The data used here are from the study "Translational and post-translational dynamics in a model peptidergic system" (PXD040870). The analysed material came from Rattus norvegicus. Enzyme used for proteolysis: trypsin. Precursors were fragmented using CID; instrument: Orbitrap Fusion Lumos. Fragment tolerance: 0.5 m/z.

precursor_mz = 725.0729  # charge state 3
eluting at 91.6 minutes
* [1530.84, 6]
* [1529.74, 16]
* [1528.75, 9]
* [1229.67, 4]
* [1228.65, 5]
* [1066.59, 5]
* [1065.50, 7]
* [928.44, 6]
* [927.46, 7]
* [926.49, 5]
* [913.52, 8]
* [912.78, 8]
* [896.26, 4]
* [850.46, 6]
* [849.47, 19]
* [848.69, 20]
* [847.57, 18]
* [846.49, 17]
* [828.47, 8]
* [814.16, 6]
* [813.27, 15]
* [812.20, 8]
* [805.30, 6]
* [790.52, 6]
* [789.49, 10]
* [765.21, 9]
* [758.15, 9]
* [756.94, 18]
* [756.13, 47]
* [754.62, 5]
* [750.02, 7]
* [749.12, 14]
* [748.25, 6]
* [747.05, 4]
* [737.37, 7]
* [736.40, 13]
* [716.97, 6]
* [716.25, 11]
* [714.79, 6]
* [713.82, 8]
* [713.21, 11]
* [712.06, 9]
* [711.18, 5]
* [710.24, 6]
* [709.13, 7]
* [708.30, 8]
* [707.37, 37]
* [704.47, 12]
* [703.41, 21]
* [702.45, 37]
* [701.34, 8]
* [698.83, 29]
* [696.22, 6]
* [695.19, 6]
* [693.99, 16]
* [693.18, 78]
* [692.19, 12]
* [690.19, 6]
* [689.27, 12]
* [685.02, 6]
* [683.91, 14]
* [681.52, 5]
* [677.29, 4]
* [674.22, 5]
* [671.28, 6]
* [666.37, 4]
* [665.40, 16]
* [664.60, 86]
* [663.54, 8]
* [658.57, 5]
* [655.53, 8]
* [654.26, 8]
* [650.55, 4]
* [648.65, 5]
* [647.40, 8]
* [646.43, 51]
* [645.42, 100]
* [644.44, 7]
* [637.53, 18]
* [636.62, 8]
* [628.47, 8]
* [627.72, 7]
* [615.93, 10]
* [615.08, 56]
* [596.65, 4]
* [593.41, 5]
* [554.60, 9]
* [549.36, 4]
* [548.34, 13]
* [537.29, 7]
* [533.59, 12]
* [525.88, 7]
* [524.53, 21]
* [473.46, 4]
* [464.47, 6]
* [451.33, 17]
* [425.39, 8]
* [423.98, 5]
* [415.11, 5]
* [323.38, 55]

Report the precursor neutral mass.
2172.197 Da, the result of (m/z minus 1.00728) times 3.

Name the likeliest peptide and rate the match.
{"(+304.21)-SSGTVLSEYVGSGPPK(+304.21)": "secure, 99%"}

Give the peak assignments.
y3 2+ at 323.38, b6 2+ at 425.39, y1 at 451.33, b8-H2O 2+ at 524.53, b8 2+ at 533.59, y2 at 548.34, y2 iso1 at 549.36, b9 2+ at 615.08, y3-NH3 at 628.47, y3 at 645.42, y3 iso1 at 646.43, b10 2+ at 664.60, b11-H2O 2+ at 683.91, b11 2+ at 693.18, y4 at 702.45, y4 iso1 at 703.41, b5 or b12 2+ at 736.40, b13-H2O 2+ at 756.13, b13 2+ at 765.21, y5 at 789.49, y5 iso1 at 790.52, y6-H2O at 828.47, y6 at 846.49, b8 at 1065.50, b8 iso1 at 1066.59, b9 at 1228.65, b9 iso1 at 1229.67, b13 at 1528.75

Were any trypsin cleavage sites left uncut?
Zero missed sites.

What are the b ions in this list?
b6, b8, b9, b10, b11 and b13.

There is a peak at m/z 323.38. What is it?
At m/z 323.38 the ion is y3 2+, which denotes the last 3 residues (PPK), charge 2+.